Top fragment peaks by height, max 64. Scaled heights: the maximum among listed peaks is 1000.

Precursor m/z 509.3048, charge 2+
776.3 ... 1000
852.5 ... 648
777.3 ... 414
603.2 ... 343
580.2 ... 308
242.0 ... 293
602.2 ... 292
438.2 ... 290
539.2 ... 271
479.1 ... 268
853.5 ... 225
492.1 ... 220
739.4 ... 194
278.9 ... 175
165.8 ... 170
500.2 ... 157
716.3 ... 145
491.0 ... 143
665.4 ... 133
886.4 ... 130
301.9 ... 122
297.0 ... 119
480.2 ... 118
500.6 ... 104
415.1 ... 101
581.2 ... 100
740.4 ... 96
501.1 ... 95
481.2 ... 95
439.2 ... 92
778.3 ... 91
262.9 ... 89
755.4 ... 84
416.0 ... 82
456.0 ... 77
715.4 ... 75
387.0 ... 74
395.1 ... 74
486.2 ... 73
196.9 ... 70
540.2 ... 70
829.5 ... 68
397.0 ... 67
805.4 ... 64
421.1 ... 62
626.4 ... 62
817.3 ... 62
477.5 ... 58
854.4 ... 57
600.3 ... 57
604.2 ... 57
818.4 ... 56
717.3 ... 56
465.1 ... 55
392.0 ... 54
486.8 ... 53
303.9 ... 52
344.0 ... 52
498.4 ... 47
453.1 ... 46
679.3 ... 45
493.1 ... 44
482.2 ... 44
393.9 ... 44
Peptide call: KIPVTSLLM(ox), 99%
Modified residues: oxidation on M9; Calculated mass: 1016.5940 Da; Error: +1.0 ppm; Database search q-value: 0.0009; Precursor neutral mass: 1016.595 Da; Specificity: one end was not made by the enzyme; Residues the ladder does not order: K1-I2
Peak annotations: {"y(7)": 776.3, "b(8)": 852.5, "y(7) isotope": 777.3, "y(5)": 580.2, "b(2)": 242.0, "b(4)": 438.2, "b(5)": 539.2, "y(4)": 479.1, "b(8) isotope": 853.5, "b(7)": 739.4, "y(2)": 278.9, "y(1)": 165.8, "parent-H2O^2+": 500.2, "y(4) isotope": 480.2, "y(5) isotope": 581.2, "b(7) isotope": 740.4, "b(4) isotope": 439.2, "b(5) isotope": 540.2, "b(4)-NH3": 421.1, "b(6)": 626.4, "y(3)": 392.0, "y(6)": 679.3}

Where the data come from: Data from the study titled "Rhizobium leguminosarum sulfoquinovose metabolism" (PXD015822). The origin of the sample is Rhizobium cf. leguminosarum. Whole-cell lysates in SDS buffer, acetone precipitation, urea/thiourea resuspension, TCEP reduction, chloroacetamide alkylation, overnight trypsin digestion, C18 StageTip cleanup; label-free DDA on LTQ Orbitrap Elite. The sample: material: whole cell lysate; treatment: sulfoquinovose. Proteins were subjected to digestion with trypsin. Instrument and fragmentation method: LTQ Orbitrap Elite, CID. MS2 resolution: low (0.5 m/z tolerance).